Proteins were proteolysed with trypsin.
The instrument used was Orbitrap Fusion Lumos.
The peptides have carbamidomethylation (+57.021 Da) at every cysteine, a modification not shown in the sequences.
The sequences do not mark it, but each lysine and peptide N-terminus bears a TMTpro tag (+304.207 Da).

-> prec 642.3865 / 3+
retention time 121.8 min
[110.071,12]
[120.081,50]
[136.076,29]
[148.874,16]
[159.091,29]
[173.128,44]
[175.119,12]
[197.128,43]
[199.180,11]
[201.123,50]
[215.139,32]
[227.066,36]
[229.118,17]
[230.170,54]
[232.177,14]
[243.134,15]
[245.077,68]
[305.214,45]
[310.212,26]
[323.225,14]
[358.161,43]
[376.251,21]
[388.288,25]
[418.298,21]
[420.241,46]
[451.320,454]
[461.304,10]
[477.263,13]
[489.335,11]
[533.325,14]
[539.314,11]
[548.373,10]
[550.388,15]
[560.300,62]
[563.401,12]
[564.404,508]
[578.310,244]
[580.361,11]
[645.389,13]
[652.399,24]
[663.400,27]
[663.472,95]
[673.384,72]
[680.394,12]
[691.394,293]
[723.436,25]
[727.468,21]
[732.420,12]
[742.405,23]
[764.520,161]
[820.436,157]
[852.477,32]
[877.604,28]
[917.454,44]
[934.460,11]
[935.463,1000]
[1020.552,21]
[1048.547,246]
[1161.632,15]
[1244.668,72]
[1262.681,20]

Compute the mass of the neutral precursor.
1924.138 Da, from (m/z − 1.00728) × 3.

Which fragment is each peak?
451.320 = y1+ +K | 564.404 = y2+ +L | 663.472 = y3+ +V | 764.520 = y4+ +T | 877.604 = y5+ +I | 420.241 = b1+ +D | 477.263 = b2+ +G | 578.310 = b3+ +T | 691.394 = b4+ +I | 820.436 = b5+ +E | 935.463 = b6+ +D | 1048.547 = b7+ +I | 1161.632 = b8+ +I | 1262.681 = b9+ +T | 560.300 = b3-H2O+ | 673.384 = b4-H2O+ | 917.454 = b6-H2O+ | 1244.668 = b9-H2O+ | 663.400 = a4+ | 1020.552 = a7+ | 173.128 = internal TV-CO | 197.128 = internal TI-H2O | 201.123 = internal TV | 215.139 = internal TI | 227.066 = internal ED-H2O | 229.118 = internal DI | 243.134 = internal IE | 245.077 = internal ED | 358.161 = internal IED | 305.214 = cleaved tag

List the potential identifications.
DGTIEDIITVLK (confidence 99%)

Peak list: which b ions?
b1, b2, b3, b4, b5, b6, b7, b8 and b9.

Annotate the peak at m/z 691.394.
The m/z 691.394 peak is b4+, meaning the first 4 residues (DGTI), charge 1+.

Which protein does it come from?
Formin-like protein 3 (Fmnl3, Q6ZPF4), residues 990 to 1001.

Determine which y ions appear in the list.
y1, y2, y3, y4 and y5.